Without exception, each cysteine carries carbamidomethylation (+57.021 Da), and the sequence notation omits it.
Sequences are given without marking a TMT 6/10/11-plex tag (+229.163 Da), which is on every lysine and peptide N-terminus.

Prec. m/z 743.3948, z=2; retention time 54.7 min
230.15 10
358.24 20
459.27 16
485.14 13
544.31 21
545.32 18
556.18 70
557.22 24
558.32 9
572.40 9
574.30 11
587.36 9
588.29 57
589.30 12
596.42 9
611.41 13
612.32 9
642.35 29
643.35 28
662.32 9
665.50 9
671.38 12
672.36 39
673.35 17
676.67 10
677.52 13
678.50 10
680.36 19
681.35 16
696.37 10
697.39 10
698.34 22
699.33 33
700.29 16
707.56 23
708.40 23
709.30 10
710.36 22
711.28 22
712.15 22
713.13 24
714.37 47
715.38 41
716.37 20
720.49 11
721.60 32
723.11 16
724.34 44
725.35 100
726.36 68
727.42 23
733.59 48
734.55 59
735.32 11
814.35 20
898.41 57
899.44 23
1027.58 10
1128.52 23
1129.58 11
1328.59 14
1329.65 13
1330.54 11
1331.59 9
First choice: QTEPEQAGQLR
Posterior probability: 0.99
Bond coverage: 5 of 10 | Protein's organism: Synechococcus elongatus | Residues whose order the peaks leave open: P4-E5, A7-R11
Assignments:
b1 358.24
b2 459.27
y5 544.31
b3 588.29
b3 iso1 589.30
y6 672.36
y6 iso1 673.35
precursor-H2O²⁺ 734.55
b5 814.35
y8 898.41
y8 iso1 899.44
y9 1027.58
y10 1128.52
y10 iso1 1129.58

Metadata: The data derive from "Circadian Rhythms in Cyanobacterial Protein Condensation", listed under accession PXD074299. Taxonomy: Synechococcus elongatus PCC 7942 = FACHB-805. Conditions of this sample: strain: PCC 7942; time: dawn; extract: soluble supernatant fraction. Enzyme used for proteolysis: trypsin. Instrument: Orbitrap Fusion Lumos, CID. Fragment m/z values are accurate only to about 0.5.